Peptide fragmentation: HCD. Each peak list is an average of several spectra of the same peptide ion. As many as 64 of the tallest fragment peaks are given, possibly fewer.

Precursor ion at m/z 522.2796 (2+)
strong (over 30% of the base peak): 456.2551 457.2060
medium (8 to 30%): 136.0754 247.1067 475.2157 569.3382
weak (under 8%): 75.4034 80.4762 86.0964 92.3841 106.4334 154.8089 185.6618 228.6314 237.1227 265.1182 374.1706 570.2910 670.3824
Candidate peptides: {"Q(-17.03)VYTLPPSR": "strong"}
Modified residues: cyclisation to pyroglutamate on Q1
Chemical formula: C48H74N12O14
Monoisotopic mass: 1042.5447 Da
Order taken from the database: Q1-Y3, P6-R9
Matched peaks: L/I immonium 86.0964, Y immonium 136.0754, y4^2 228.6314, internal YT-CO 237.1227, internal YT-H2O 247.1067, internal YT 265.1182, b3 374.1706, y4 456.2551, b4-H2O 457.2060, b4 475.2157, y5 569.3382, b5-H2O 570.2910, y6 670.3824